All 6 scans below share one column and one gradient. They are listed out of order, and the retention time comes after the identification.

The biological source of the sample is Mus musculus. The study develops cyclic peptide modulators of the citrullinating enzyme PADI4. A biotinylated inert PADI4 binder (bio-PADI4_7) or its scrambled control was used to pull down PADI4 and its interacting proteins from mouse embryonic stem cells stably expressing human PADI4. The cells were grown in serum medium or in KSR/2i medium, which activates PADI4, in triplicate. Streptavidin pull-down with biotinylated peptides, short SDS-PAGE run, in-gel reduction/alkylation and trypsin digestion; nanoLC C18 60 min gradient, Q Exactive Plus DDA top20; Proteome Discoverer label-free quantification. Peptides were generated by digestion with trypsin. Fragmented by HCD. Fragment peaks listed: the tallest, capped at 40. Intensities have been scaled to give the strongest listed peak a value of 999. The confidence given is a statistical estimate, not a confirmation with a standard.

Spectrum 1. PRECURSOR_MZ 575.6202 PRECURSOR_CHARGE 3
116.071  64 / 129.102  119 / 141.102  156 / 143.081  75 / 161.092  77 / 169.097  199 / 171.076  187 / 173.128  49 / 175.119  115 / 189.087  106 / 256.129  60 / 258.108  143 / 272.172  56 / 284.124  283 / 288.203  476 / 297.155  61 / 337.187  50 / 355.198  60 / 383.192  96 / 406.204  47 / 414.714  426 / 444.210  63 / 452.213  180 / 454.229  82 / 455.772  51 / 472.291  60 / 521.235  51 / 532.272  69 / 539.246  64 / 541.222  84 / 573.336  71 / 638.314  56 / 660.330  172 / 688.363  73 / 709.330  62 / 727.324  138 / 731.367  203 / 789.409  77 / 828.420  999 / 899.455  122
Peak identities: 175.119 -> y1, 288.203 -> y2, 532.272 -> y4, 660.330 -> y5, 731.367 -> y6, 828.420 -> y7, 414.714 -> y7^2, 899.455 -> y8, 189.087 -> b2, 444.210 -> b5, 727.324 -> b8, 406.204 -> y7-NH3^2, 171.076 -> b2-H2O, 258.108 -> b3-H2O, 161.092 -> a2, 141.102 -> PA-CO internal, 169.097 -> PA internal, 256.129 -> SPA internal, 284.124 -> PAD internal, 297.155 -> PAQ internal, 337.187 -> PAPA internal, 383.192 -> PADV internal, 452.213 -> PAPAD internal, 454.229 -> PADVA internal, 541.222 -> PAQED internal
Suggested sequence: STSPAPADVAPAQEDLR 99%
Further peaks fit a co-eluting peptide: KGEKDIPGLTDTTVPR (3+, m/z 576.32): 272.172 -> y2, 472.291 -> y4, 573.336 -> y5, 688.363 -> y6, 789.409 -> y7
Eluted at 41.0 min

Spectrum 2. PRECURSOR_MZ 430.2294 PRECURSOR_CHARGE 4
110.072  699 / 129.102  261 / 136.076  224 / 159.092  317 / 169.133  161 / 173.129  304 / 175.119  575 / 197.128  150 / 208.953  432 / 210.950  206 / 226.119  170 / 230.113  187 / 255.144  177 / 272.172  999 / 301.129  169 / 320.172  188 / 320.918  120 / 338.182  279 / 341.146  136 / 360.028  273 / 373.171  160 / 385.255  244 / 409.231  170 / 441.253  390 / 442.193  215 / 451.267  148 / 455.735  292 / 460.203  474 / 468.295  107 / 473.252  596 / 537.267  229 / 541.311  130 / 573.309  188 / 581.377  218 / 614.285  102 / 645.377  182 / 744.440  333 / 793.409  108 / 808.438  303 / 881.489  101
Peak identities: 175.119 -> y1, 272.172 -> y2, 385.255 -> y3, 645.377 -> y5, 808.438 -> y6, 473.252 -> y7^2, 573.309 -> y9^2, 460.203 -> b4, 455.735 -> b8^2, 537.267 -> b9^2, 255.144 -> y2-NH3, 468.295 -> y4-CH4SO, 581.377 -> y5-CH4SO, 744.440 -> y6-CH4SO, 441.253 -> y7-CH4SO^2, 541.311 -> y9-CH4SO^2, 226.119 -> b2-H2O, 341.146 -> b3-H2O, 442.193 -> b4-H2O, 301.129 -> HY internal, 320.172 -> SIH-H2O internal, 338.182 -> SIH internal, 451.267 -> LSIH internal, 110.072 -> imm. H, 136.076 -> imm. Y
Suggested sequence: DKDTLSIHYLM[Oxidation]LPR 99%
Eluted at 53.1 min

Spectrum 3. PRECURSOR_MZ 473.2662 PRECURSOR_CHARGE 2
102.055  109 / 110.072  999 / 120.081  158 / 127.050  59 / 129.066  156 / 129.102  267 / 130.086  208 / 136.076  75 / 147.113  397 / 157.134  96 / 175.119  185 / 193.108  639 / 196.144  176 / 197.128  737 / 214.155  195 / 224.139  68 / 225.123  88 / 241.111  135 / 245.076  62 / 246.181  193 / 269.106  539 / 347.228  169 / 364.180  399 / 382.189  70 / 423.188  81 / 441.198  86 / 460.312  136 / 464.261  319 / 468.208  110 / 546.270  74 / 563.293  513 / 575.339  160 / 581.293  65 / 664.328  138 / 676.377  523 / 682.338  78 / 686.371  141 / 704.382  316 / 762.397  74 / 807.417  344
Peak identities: 147.113 -> y1, 246.181 -> y2, 347.228 -> y3, 460.312 -> y4, 575.339 -> y5, 704.382 -> y6, 129.102 -> y1-H2O, 130.086 -> y1-NH3, 686.371 -> y6-H2O, 224.139 -> b2-H2O, 225.123 -> b2-NH3, 468.208 -> b4-H2O, 581.293 -> b5-H2O, 682.338 -> b6-H2O, 214.155 -> a2, 464.261 -> precursor-H2O^2, 102.055 -> imm. E
Suggested sequence: QIEDLTVK 99%
Further peaks fit a co-eluting peptide: HMLPSGFR (2+, m/z 472.74): 175.119 -> y1, 269.106 -> b2, 382.189 -> b3, 563.293 -> y5, 676.377 -> y6, 807.417 -> y7
Eluted at 38.6 min

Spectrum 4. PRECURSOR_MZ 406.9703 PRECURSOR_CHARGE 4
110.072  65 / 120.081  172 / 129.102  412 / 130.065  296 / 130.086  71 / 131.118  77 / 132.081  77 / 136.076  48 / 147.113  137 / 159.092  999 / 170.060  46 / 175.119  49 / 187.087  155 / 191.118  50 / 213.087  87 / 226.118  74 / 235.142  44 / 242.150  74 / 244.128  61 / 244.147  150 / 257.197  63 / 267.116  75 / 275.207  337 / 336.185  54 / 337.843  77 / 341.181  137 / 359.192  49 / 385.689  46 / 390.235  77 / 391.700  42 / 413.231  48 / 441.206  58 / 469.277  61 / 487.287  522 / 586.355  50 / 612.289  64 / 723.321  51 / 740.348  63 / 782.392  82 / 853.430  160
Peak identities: 147.113 -> y1, 275.207 -> y2, 390.235 -> y3, 487.287 -> y4, 244.147 -> y4^2, 586.355 -> y5, 242.150 -> b2, 782.392 -> b7, 391.700 -> b7^2, 853.430 -> b8, 129.102 -> y1-H2O, 130.086 -> y1-NH3, 257.197 -> y2-H2O, 469.277 -> y4-H2O, 235.142 -> y4-H2O^2, 413.231 -> y7-H2O^2, 213.087 -> PD internal, 244.128 -> DK internal, 341.181 -> PDK internal, 110.072 -> imm. H, 120.081 -> imm. F, 159.092 -> imm. W
Suggested sequence: LQFHAGQAWVPDKK 99%
Eluted at 44.1 min

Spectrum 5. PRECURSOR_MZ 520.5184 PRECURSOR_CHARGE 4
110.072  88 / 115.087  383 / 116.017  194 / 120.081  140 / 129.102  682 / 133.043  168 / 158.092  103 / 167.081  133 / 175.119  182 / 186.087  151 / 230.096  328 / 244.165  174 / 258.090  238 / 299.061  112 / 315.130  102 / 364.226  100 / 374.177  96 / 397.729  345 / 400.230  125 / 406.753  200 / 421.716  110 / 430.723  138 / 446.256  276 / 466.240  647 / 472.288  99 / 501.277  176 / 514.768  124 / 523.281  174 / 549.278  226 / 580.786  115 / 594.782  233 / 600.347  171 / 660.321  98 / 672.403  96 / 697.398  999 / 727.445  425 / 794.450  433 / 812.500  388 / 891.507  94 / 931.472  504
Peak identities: 175.119 -> y1, 400.230 -> y3, 501.277 -> y4, 600.347 -> y5, 697.398 -> y6, 794.450 -> y7, 397.729 -> y7^2, 891.507 -> y8, 446.256 -> y8^2, 660.321 -> b6, 374.177 -> b7^2, 430.723 -> b8^2, 931.472 -> b9, 466.240 -> b9^2, 514.768 -> b10^2, 594.782 -> b11^2, 158.092 -> y1-NH3, 421.716 -> b8-H2O^2, 230.096 -> PC[Carbamidomethyl]-CO internal, 258.090 -> PC[Carbamidomethyl] internal, 110.072 -> imm. H, 133.043 -> imm. C(cam)
Suggested sequence: NSAHHISLAPC[Carbamidomethyl]PPPVTPQR 99%
Eluted at 40.2 min

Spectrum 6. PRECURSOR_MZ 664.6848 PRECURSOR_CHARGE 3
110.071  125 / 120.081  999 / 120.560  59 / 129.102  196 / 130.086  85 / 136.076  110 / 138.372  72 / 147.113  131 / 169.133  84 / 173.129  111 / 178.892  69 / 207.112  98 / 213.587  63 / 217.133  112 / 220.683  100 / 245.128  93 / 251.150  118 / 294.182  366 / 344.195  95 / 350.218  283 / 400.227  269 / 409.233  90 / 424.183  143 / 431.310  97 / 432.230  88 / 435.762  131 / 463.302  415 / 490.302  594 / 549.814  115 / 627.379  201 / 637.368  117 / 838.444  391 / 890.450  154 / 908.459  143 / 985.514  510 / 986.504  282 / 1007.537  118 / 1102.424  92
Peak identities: 147.113 -> y1, 294.182 -> y2, 490.302 -> y4, 637.368 -> y5, 838.444 -> y7, 985.514 -> y8, 890.450 -> y15^2, 350.218 -> b3, 463.302 -> b4, 908.459 -> b8, 1007.537 -> b9, 129.102 -> y1-H2O, 130.086 -> y1-NH3, 217.133 -> FP-CO internal, 245.128 -> FP internal, 251.150 -> HL internal, 344.195 -> FPV internal, 110.071 -> imm. H, 120.081 -> imm. F
Suggested sequence: LVHLPSC[Carbamidomethyl]TVFSNFPVFK 99%
Eluted at 65.2 min